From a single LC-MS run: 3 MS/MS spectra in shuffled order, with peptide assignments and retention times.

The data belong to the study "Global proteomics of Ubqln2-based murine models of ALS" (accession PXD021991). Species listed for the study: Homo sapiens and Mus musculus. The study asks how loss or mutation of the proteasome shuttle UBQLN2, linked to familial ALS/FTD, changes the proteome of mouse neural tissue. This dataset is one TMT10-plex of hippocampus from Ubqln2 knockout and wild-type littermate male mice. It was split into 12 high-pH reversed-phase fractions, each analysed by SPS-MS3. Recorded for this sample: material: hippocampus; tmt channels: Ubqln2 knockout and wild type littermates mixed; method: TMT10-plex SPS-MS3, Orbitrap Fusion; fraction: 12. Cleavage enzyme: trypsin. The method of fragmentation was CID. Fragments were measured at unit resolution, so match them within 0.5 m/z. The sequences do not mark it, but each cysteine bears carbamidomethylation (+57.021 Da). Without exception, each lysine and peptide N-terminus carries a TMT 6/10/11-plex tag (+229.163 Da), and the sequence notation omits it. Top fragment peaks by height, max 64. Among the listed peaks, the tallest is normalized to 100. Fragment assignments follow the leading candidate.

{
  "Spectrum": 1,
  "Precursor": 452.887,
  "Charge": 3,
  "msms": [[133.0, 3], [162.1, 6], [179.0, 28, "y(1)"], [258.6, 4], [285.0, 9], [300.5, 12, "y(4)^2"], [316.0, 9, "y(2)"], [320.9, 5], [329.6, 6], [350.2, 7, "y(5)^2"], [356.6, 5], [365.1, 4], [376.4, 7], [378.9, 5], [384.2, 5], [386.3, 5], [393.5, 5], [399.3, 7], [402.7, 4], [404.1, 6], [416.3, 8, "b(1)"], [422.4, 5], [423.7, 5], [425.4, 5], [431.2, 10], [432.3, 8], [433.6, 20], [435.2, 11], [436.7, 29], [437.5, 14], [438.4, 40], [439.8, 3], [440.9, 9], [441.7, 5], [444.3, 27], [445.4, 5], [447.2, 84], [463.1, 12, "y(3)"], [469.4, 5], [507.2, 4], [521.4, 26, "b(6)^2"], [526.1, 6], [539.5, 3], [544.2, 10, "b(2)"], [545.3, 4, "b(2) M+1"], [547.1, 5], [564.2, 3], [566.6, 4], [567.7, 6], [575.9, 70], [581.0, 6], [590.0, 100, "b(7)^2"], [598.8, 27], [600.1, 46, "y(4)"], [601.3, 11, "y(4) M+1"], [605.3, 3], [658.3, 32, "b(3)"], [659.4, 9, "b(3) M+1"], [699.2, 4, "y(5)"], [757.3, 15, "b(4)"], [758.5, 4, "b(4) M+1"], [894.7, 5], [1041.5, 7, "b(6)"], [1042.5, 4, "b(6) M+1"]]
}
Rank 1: WQNVHFHC
Conf.: very high
Elution time: 65.3 minutes

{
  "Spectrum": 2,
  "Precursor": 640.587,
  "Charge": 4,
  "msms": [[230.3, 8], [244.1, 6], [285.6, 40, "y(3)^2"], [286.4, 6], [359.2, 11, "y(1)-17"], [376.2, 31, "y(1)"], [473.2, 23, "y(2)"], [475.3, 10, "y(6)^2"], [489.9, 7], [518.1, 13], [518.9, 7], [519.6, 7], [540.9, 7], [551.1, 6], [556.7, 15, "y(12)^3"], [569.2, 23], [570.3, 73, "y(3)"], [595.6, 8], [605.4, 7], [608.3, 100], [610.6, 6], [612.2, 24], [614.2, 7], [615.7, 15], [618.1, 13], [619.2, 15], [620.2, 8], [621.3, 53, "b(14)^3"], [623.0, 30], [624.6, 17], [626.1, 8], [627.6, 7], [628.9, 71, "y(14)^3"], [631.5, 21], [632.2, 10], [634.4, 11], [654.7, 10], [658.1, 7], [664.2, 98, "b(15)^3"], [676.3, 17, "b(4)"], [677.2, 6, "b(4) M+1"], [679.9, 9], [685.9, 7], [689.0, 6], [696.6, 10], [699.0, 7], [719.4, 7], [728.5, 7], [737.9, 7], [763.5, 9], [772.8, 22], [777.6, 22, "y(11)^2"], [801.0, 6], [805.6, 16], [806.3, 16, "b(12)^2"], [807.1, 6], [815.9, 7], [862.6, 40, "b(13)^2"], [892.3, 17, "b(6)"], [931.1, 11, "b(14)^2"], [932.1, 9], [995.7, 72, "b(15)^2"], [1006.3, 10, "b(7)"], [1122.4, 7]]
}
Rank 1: MLSDSENPQHLELHEPPK
Conf.: very high
Elution time: 96.7 minutes

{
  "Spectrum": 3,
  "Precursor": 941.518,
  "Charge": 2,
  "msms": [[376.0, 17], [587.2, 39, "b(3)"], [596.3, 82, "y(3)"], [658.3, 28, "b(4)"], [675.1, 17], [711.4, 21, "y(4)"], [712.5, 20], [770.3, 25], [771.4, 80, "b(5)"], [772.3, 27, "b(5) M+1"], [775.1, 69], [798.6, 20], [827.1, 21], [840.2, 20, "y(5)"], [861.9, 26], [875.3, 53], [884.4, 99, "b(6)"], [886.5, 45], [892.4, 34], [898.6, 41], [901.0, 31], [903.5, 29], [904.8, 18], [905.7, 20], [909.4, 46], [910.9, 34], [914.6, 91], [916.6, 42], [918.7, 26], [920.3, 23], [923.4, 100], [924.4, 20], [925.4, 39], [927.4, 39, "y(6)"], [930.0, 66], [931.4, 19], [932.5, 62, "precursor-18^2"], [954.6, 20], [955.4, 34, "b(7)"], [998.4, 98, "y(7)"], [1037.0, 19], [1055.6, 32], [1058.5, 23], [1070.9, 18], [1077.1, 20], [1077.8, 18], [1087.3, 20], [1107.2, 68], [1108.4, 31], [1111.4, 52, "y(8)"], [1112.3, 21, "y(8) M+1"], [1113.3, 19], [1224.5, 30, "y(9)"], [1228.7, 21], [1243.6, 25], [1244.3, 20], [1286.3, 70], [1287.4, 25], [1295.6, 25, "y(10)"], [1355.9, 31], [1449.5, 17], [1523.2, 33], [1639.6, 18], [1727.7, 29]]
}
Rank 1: EVEALLASEDYGK
Conf.: very high
Elution time: 127.6 minutes